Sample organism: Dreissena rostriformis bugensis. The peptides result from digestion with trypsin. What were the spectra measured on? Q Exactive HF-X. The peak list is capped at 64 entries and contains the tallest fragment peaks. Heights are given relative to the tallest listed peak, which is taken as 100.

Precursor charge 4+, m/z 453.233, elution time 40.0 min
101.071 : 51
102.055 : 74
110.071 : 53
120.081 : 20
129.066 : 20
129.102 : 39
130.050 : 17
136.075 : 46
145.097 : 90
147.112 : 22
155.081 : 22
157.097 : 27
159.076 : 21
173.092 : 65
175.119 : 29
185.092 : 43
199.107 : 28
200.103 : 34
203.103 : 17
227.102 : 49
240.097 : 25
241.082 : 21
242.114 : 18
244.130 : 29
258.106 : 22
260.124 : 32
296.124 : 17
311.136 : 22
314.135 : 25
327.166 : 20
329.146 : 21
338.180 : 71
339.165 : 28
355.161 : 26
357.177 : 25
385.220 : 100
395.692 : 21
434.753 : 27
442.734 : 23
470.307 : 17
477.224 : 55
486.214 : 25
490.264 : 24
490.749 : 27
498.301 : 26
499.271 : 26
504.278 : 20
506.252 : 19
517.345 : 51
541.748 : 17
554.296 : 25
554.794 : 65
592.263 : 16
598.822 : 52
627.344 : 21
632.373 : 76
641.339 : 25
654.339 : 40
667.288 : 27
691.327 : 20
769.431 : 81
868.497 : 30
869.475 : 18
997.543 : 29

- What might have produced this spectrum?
  TASPEQAQEVHDTLRK
Confidence in the match: very strong

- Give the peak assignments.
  {"y1": 147.112, "y4": 517.345, "y5": 632.373, "y6": 769.431, "y6(2+)": 385.220, "y7": 868.497, "y7(2+)": 434.753, "y8": 997.543, "y8(2+)": 499.271, "y10(2+)": 598.822, "b2": 173.092, "b3": 260.124, "b4": 357.177, "b5": 486.214, "y1-H2O": 129.102, "y8-H2O(2+)": 490.264, "y9-H2O(2+)": 554.296, "y9-NH3(2+)": 554.794, "y11-NH3(2+)": 654.339, "b2-H2O": 155.081, "b3-H2O": 242.114, "b4-H2O": 339.165, "a2": 145.097, "int SP-CO": 157.097, "int AS": 159.076, "int SP": 185.092, "int PE-CO": 199.107, "int QA": 200.103, "int PE": 227.102, "int EQ-H2O": 240.097, "int EQ": 258.106, "int SPE-H2O": 296.124, "int EQA-H2O": 311.136, "int SPE": 314.135, "int EQA": 329.146, "int PEQ": 355.161, "imm Q": 101.071, "imm E": 102.055, "imm H": 110.071}

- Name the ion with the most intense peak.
  The ion observed at m/z 385.220 is y6(2+). It represents the last 6 residues (HDTLRK), charge 2+.